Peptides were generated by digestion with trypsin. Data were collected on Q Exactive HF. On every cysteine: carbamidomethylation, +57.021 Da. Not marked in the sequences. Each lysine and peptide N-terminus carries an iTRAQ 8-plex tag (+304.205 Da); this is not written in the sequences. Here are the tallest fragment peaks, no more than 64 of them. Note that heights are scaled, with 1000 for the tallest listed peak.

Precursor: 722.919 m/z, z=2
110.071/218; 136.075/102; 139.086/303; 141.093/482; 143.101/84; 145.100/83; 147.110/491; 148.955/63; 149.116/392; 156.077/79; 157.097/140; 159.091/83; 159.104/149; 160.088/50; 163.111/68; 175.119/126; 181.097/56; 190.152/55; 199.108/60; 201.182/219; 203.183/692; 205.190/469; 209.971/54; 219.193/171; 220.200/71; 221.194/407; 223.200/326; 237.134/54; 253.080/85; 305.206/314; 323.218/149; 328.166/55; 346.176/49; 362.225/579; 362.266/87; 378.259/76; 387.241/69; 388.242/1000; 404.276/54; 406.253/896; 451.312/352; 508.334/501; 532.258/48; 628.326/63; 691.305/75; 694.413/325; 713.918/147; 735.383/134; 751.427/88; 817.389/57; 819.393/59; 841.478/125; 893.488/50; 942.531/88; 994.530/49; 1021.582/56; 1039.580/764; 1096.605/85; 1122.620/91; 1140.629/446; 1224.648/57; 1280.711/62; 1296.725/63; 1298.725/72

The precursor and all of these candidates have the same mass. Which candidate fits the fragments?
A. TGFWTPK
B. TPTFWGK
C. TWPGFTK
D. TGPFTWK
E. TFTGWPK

B, which is TPTFWGK. Matched b and y ion counts: 4 for A, 9 for B, 5 for C, 4 for D and 4 for E.

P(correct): 0.99
What each peak is:
406.253,b1
1039.580,y6
508.334,y2
451.312,y1
694.413,y3
713.918,parent-H2O(2+)
841.478,y4
751.427,b4
942.531,y5
159.091,immonium W
378.259,a1
1021.582,y6-H2O
994.530,b6